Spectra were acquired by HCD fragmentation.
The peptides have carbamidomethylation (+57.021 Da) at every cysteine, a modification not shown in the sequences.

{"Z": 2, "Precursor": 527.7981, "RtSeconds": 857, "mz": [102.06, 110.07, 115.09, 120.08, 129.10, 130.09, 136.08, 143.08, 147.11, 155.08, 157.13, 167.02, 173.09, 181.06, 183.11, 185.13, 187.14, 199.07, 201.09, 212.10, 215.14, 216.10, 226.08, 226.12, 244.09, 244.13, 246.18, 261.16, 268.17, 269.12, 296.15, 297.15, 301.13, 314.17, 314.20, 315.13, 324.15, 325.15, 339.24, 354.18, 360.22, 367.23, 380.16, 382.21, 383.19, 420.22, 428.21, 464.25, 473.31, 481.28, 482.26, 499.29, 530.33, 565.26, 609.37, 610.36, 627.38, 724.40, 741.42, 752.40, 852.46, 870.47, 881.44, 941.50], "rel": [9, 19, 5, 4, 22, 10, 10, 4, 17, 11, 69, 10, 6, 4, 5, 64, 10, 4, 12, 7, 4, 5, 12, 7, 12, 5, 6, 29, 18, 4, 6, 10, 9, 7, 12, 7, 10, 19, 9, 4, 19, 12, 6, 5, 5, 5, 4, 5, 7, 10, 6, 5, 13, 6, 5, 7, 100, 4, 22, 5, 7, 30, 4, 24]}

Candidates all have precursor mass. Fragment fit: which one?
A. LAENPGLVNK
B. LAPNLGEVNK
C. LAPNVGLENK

Option A, LAENPGLVNK. b and y ions with a match: 13 for A, 6 for B and 5 for C.

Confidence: almost certain
Annotation: 102.06 [imm(E)], 129.10 [y1-H2O], 130.09 [y1-NH3], 147.11 [y1], 155.08 [PG internal], 157.13 [a2], 173.09 [AE-CO internal], 185.13 [b2], 201.09 [AE internal], 212.10 [NP internal], 216.10 [EN-CO internal], 226.08 [EN-H2O internal], 244.09 [EN internal], 244.13 [y2-NH3], 261.16 [y2], 268.17 [PGL internal], 269.12 [NPG internal], 314.17 [b3], 314.20 [y6^2], 315.13 [AEN internal], 360.22 [y3], 367.23 [PGLV internal], 382.21 [NPGL internal], 428.21 [b4], 473.31 [y4], 481.28 [PGLVN internal], 530.33 [y5], 565.26 [b6-NH3], 610.36 [y6-NH3], 627.38 [y6], 724.40 [y7-NH3], 741.42 [y7], 852.46 [y8-H2O], 870.47 [y8], 941.50 [y9]